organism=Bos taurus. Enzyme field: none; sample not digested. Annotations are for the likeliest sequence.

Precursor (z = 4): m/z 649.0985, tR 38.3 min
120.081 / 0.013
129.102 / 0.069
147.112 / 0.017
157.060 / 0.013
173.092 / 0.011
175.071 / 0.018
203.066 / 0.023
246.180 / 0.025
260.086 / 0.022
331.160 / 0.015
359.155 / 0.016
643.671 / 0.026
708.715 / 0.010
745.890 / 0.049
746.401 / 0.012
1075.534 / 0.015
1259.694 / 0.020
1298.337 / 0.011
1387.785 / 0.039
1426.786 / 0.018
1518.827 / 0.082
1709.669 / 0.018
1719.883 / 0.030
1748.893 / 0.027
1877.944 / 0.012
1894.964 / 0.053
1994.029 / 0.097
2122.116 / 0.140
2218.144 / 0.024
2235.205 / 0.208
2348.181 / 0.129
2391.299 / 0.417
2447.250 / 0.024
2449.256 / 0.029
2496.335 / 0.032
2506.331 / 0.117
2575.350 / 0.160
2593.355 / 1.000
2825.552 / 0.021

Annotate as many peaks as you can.
147.112  y1
246.180  y2
1259.694  y11
1387.785  y12
1518.827  y13
1894.964  y16
1994.029  y17
2122.116  y18
2235.205  y19
2391.299  y21
2506.331  y22
203.066  b2
260.086  b3
359.155  b4
1075.534  b10
2348.181  b21
2447.250  b22
129.102  y1-H2O
1877.944  y16-NH3
175.071  a2
331.160  a4
2593.355  parent
120.081  Imm-F

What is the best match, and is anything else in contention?
* SDGVIKVFNDMKVRKSSTPEEVK: very strong

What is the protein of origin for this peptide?
Cofilin-1 (CFL1, Q5E9F7), residues 8 to 30.

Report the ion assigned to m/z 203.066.
m/z 203.066 is due to b2, that is, the first 2 residues (SD), charge 1+.